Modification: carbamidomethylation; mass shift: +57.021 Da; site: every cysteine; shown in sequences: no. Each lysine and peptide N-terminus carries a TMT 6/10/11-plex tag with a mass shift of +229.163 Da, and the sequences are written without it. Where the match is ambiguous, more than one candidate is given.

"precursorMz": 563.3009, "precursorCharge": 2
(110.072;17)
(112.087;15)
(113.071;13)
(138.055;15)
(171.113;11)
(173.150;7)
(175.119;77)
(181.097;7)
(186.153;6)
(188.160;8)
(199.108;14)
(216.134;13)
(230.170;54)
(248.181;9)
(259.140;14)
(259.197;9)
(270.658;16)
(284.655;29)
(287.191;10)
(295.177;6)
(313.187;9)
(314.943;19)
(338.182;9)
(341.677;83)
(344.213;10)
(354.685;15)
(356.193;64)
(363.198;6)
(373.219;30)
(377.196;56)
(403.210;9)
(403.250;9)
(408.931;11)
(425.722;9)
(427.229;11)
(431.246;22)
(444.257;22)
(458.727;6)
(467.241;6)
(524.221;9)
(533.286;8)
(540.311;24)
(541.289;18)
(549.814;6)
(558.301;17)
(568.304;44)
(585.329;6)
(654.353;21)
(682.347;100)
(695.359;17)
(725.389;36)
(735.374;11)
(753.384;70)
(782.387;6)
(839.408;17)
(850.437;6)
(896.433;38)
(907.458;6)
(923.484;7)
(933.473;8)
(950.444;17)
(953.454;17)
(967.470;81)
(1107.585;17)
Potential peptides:
* GGSHNAPTR | 0.99
PTMs: only the fixed ones | Molecular formula: C43[13C]4H77N16[15N]O15 | Calculated monoisotopic mass: 1124.5890 Da | Precursor mass error: -1.5 ppm | Cleavages seen: 8 of 8 | Order not shown by the fragments: none
Annotation: {"175.119": "y1", "373.219": "y3", "444.257": "y4", "558.301": "y5", "695.359": "y6", "782.387": "y7", "839.408": "y8", "287.191": "b1", "344.213": "b2", "431.246": "b3", "568.304": "b4", "284.655": "b4^2+", "682.347": "b5", "341.677": "b5^2+", "753.384": "b6", "377.196": "b6^2+", "850.437": "b7", "425.722": "b7^2+", "259.140": "y2-NH3", "356.193": "y3-NH3", "427.229": "y4-NH3", "735.374": "b6-H2O", "933.473": "b8-H2O", "467.241": "b8-H2O^2+", "259.197": "a1", "403.250": "a3", "540.311": "a4", "654.353": "a5", "725.389": "a6", "171.113": "internal PT-CO", "181.097": "internal PT-H2O", "199.108": "internal PT", "110.072": "immonium H", "112.087": "immonium R-NH3", "230.170": "cleaved tag"}

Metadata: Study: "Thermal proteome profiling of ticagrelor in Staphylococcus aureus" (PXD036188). The biological material was derived from Staphylococcus aureus. Recorded for this sample: tmt mix: ticagrelor doses and temperatures (2D thermal proteome profiling). The sample was digested using trypsin. Tandem mass spectra were obtained on Q Exactive.